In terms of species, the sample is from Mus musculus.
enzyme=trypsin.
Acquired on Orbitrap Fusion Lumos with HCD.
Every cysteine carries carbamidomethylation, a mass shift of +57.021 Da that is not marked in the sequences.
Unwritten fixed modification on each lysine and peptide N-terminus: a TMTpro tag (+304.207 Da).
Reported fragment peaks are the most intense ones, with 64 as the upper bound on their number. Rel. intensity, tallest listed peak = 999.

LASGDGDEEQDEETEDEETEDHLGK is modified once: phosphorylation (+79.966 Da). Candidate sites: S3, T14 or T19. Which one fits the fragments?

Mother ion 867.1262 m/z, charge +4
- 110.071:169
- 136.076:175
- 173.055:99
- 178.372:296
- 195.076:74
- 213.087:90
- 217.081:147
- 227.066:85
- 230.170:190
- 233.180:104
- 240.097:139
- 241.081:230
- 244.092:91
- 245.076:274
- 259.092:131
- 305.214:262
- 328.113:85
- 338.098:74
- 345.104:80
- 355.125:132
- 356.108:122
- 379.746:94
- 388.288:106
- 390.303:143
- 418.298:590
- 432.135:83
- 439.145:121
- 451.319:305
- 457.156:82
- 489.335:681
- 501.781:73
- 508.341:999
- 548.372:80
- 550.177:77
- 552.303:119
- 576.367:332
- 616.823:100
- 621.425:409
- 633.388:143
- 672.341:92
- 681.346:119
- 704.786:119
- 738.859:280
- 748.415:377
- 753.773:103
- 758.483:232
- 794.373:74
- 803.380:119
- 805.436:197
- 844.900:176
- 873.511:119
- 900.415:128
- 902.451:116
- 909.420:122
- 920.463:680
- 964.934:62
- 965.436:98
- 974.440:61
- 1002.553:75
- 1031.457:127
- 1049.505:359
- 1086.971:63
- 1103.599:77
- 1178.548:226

It is on T14, making the peptide LASGDGDEEQDEET(+79.97)EDEETEDHLGK. Supporting ion data: y7++ at 552.303, y9++ at 681.346 and y10++ at 738.859. Fit: T14, not T19. The ion evidence from b5 at 748.415, b7 at 920.463 and b8 at 1049.505 matches a modified T14 and not a modification on S3.

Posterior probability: 0.99
Marked peaks: 110.071 H immonium; 173.055 GD internal; 217.081 DE-CO internal; 227.066 DE-H2O internal; 241.081 EE-H2O internal; 244.092 QD internal; 245.076 DE internal; 259.092 EE internal; 305.214 intact tag; 345.104 GDGD internal; 379.746 y4++; 390.303 a1; 418.298 b1; 451.319 y1; 489.335 b2; 501.781 y6++; 508.341 y2; 548.372 a3; 552.303 y7++; 576.367 b3; 616.823 y8++; 621.425 y3; 633.388 b4; 672.341 y9-H2O++; 681.346 y9++; 738.859 y10++; 748.415 b5; 758.483 y4; 794.373 y11-H2O++; 803.380 y11++; 805.436 b6; 844.900 y12-H3PO4++; 873.511 y5; 902.451 b7-H2O; 909.420 y13-H3PO4++; 920.463 b7; 1002.553 y6; 1031.457 y15-H3PO4++; 1049.505 b8; 1103.599 y7; 1178.548 b9